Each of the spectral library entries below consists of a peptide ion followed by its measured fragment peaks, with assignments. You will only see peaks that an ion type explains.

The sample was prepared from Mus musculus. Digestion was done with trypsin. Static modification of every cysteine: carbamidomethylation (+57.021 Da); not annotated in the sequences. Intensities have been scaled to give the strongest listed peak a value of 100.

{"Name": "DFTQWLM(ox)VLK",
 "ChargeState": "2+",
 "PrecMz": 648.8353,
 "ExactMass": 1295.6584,
 "mz": [101.071, 104.053, 120.081, 129.102, 130.086, 147.113, 159.091, 212.103, 219.116, 221.128, 230.113, 231.114, 235.107, 242.186, 247.110, 249.123, 260.197, 261.126, 263.102, 272.175, 300.171, 315.145, 346.139, 359.265, 360.196, 364.149, 416.192, 442.302, 447.204, 473.279, 474.198, 492.207, 506.300, 508.784, 529.277, 546.274, 555.386, 619.384, 678.288, 741.466, 773.356, 805.463, 869.524, 916.495, 933.521, 970.570, 1034.569],
 "intensity": [6, 2, 34, 11, 11, 21, 5, 7, 2, 4, 21, 3, 100, 2, 3, 3, 15, 4, 32, 1, 2, 2, 14, 11, 8, 9, 3, 9, 7, 2, 5, 2, 17, 2, 1, 5, 12, 22, 2, 27, 2, 39, 7, 9, 10, 12, 13],
 "ann": ["Imm-Q", "Imm-M", "Imm-F", "y1-H2O", "y1-NH3", "y1", "Imm-W", "int. TQ-H2O", "int. M(ox)V-CO", "int. FT-CO", "int. TQ", "int. FT-H2O", "a2", "y2-H2O", "int. M(ox)V", "int. FT", "y2", "int. LM(ox)", "b2", "int. WL-CO", "int. WL", "int. QW", "b3-H2O", "y3", "int. LM(ox)V", "b3", "int. TQW", "y4-CH4SO", "int. WLM(ox)", "int. LM(ox)VL", "b4-H2O", "b4", "y4", "y8-H2O²⁺", "int. TQWL", "int. WLM(ox)V", "y5-CH4SO", "y5", "b5", "y6-CH4SO", "b6-H2O", "y6", "y7-CH4SO", "y7-NH3", "y7", "y8-CH4SO", "y8"]}
Assignment confidence: 99%

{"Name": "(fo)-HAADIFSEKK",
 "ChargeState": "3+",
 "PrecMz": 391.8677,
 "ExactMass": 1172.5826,
 "mz": [102.055, 110.072, 115.087, 120.081, 129.102, 130.087, 143.082, 147.113, 159.076, 166.061, 187.071, 209.105, 237.098, 240.134, 246.146, 257.197, 258.145, 275.208, 290.124, 308.136, 319.679, 386.242, 395.167, 404.250, 405.151, 423.162, 491.283, 508.248, 518.239, 536.246, 620.340, 638.352],
 "intensity": [5, 20, 2, 100, 43, 7, 3, 11, 4, 13, 4, 5, 12, 7, 2, 4, 2, 15, 3, 8, 4, 3, 6, 2, 8, 69, 31, 9, 3, 9, 3, 11],
 "ann": ["Imm-E", "Imm-H", "int. AA-CO", "Imm-F", "y1-H2O", "y1-NH3", "int. AA", "y1", "int. AD-CO", "b1", "int. AD", "a2", "b2", "int. EK-H2O", "y4²⁺", "y2-H2O", "int. EK", "y2", "b3-H2O", "b3", "y5²⁺", "y3-H2O", "a4", "y3", "b4-H2O", "b4", "y4", "a5", "b5-H2O", "b5", "y5-H2O", "y5"]}
Assignment confidence: 85%